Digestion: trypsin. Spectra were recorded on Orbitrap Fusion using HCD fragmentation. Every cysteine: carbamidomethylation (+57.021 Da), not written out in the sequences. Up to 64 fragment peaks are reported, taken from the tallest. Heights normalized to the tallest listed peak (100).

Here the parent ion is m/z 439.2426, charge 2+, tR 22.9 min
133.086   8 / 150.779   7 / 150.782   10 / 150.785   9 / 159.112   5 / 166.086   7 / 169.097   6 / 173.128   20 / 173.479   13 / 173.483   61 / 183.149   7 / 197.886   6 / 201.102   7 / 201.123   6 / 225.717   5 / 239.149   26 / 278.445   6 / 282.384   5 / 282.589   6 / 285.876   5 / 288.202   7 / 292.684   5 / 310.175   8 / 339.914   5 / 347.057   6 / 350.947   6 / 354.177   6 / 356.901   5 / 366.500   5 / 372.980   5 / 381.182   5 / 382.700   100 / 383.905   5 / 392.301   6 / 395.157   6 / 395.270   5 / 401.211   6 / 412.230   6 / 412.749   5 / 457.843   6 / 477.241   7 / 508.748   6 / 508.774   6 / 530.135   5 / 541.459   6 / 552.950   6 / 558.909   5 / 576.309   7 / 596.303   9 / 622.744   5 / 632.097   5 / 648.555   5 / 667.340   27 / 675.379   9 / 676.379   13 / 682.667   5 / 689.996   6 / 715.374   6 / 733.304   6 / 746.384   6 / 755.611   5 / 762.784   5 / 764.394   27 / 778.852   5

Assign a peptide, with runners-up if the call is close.
IPAGQTYK (prob. 98%)

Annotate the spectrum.
a2 183.15; y2 310.18; internal-PAGQ 354.18; y7^2 382.70; y5 596.30; y6 667.34; y7-H2O 746.38; y7 764.39

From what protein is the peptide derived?
3-phosphoshikimate 1-carboxyvinyltransferase (CHLRE_03g181300v5, A8JH48), residues 301 to 308.

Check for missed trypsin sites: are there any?
Zero missed sites.

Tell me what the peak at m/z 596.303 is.
m/z 596.303 corresponds to y5, i.e. the last 5 residues (GQTYK), charge 1+.